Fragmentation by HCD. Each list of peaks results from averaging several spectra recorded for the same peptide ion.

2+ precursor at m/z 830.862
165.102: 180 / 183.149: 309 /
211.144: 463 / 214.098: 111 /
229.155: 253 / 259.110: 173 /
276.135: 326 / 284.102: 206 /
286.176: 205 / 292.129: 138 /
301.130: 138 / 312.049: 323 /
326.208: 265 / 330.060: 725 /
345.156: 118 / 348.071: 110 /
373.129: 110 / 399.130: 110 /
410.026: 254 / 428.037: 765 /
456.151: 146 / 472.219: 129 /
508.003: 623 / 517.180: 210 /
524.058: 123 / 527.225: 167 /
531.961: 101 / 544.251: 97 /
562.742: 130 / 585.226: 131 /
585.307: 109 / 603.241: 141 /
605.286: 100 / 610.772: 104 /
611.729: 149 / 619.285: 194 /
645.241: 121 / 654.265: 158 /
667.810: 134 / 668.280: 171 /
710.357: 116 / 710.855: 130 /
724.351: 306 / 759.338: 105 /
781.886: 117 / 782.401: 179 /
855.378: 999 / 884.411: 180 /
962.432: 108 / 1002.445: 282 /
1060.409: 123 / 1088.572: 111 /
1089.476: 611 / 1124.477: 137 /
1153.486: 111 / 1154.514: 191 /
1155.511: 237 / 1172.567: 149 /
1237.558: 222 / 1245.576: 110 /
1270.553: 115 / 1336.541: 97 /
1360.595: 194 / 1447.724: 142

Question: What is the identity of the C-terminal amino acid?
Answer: Cysteine, C.

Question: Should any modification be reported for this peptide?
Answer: Yes. On the peptide: carbamidomethylation on C15.

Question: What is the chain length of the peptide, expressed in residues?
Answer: It has 15 residues.

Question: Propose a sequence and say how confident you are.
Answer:
#1 WNDGVSFPIQSGHGC(cam), probability 99%

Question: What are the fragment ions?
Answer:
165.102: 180 ? / 183.149: 309 ? /
211.144: 463 ? / 214.098: 111 ? /
229.155: 253 ? / 259.110: 173 ? /
276.135: 326 ? / 284.102: 206 b2-NH3+ /
286.176: 205 ? / 292.129: 138 ? /
301.130: 138 b2+ / 312.049: 323 ? /
326.208: 265 ? / 330.060: 725 ? /
345.156: 118 ? / 348.071: 110 ? /
373.129: 110 y3+ / 399.130: 110 b3-NH3+ /
410.026: 254 ? / 428.037: 765 ? /
456.151: 146 b4-NH3+ / 472.219: 129 ? /
508.003: 623 ? / 517.180: 210 y5+ /
524.058: 123 ? / 527.225: 167 ? /
531.961: 101 ? / 544.251: 97 ? /
562.742: 130 ? / 585.226: 131 ? /
585.307: 109 ? / 603.241: 141 ? /
605.286: 100 ? / 610.772: 104 ? /
611.729: 149 ? / 619.285: 194 ? /
645.241: 121 y6+ / 654.265: 158 ? /
667.810: 134 ? / 668.280: 171 ? /
710.357: 116 ? / 710.855: 130 ? /
724.351: 306 ? / 759.338: 105 ? /
781.886: 117 ? / 782.401: 179 ? /
855.378: 999 y8+ / 884.411: 180 ? /
962.432: 108 ? / 1002.445: 282 y9+ /
1060.409: 123 ? / 1088.572: 111 ? /
1089.476: 611 y10+ / 1124.477: 137 ? /
1153.486: 111 ? / 1154.514: 191 ? /
1155.511: 237 ? / 1172.567: 149 ? /
1237.558: 222 ? / 1245.576: 110 y12+ /
1270.553: 115 ? / 1336.541: 97 ? /
1360.595: 194 y13+ / 1447.724: 142 ?

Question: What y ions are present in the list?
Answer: y3, y5, y6, y8, y9, y10, y12 and y13.

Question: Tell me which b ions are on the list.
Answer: b2.

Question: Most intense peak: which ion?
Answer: m/z 855.378 is labelled y8+, which refers to the last 8 residues (PIQSGHGC), charge 1+.

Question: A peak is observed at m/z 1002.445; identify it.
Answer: Ion: y9+. m/z: 1002.445. Corresponds to the last 9 residues (FPIQSGHGC), charge 1+.